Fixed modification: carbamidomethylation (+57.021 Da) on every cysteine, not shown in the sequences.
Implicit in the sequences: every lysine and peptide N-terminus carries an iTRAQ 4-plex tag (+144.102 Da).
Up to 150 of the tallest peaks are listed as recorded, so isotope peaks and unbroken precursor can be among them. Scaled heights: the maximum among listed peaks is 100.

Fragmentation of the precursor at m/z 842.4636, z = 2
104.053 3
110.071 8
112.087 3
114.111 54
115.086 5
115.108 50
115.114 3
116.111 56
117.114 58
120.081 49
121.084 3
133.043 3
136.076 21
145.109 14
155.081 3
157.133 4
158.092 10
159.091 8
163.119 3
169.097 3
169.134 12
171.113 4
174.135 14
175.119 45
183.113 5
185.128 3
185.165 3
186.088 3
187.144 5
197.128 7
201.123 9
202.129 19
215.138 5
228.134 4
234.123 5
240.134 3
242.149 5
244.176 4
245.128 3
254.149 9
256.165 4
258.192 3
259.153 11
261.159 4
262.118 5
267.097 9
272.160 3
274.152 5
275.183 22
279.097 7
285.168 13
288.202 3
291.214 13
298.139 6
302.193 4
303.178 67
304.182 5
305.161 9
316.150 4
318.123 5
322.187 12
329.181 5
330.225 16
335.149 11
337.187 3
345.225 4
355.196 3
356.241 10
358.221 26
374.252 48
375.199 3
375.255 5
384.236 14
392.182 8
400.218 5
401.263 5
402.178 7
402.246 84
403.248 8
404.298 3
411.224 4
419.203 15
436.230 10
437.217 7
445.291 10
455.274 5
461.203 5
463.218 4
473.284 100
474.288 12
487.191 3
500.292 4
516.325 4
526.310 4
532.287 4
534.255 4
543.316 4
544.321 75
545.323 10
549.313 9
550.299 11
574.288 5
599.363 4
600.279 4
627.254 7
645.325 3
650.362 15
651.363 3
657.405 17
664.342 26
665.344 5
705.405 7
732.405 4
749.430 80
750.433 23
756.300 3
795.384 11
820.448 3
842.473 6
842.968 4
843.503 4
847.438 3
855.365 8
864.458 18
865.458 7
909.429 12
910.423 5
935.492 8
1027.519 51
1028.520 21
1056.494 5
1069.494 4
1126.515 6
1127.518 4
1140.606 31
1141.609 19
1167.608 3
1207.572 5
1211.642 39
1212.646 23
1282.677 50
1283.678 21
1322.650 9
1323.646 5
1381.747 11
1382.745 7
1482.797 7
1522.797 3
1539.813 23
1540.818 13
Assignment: GTVAAIYDVTLNFR [0.99]
Calculated monoisotopic mass: 1682.9114 Da
Precursor mass error: +0.8 ppm
Backbone bonds with an ion: 13 of 13
From protein: 1-acyl-sn-glycerol-3-phosphate acyltransferase gamma (Agpat3, Q9D517)
Location: 220-233
Protein's organism: Mus musculus
Ions assigned: y1 = 175.12; y2 = 322.19; y3 = 436.23; y4 = 549.31; y5 = 650.36; y6 = 749.43; y7 = 864.46; y8 = 1027.52; y9 = 1140.61; y10 = 1211.64; y11 = 1282.68; y12 = 1381.75; y13 = 1482.80; b1 = 202.13; b2 = 303.18; b3 = 402.25; b4 = 473.28; b5 = 544.32; b6 = 657.41; b8 = 935.49; y1-NH3 = 158.09; y2-NH3 = 305.16; y3-NH3 = 419.20; y4-NH3 = 532.29; y6-NH3 = 732.41; y7-NH3 = 847.44; b2-H2O = 285.17; b3-H2O = 384.24; b4-H2O = 455.27; b5-H2O = 526.31; a1 = 174.14; a2 = 275.18; a3 = 374.25; a4 = 445.29; a5 = 516.33; int(AI-CO) = 157.13; int(VA) = 171.11; int(TV-H2O) = 183.11; int(AI) = 185.13; int(TL-CO) = 187.14; int(TL-H2O) = 197.13; int(TV) = 201.12; int(TL) = 215.14; int(LN) = 228.13; int(NF-CO) = 234.12; int(VAA) = 242.15; int(TVA-H2O) = 254.15; int(AAI) = 256.17; int(NF) = 262.12; int(TVA) = 272.16; int(YD) = 279.10; int(DVT-H2O) = 298.14; int(DVT) = 316.15; int(TLN) = 329.18; int(IYD) = 392.18; int(AIYD) = 463.22; Imm-R-NH3 = 112.09; Imm-F = 120.08; Imm-Y = 136.08; intact tag = 145.11; reporter = 114.11; reporter = 115.11; reporter = 115.11; reporter = 116.11; reporter = 117.11; Imm-F iso1 = 121.08; b2 iso1 = 304.18; a3 iso1 = 375.26; b3 iso1 = 403.25; b4 iso1 = 474.29; b5 iso1 = 545.32; y5 iso1 = 651.36; y6 iso1 = 750.43; y7 iso1 = 865.46; y8 iso1 = 1028.52; y9 iso1 = 1141.61; y10 iso1 = 1212.65; y11 iso1 = 1283.68; y12 iso1 = 1382.75

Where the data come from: Species sampled: Mus musculus. Sample conditions: material: sperm; itraq mix: Cmtm4 knockout and wild type. The proteins were cleaved with trypsin. Spectra were acquired on Q Exactive.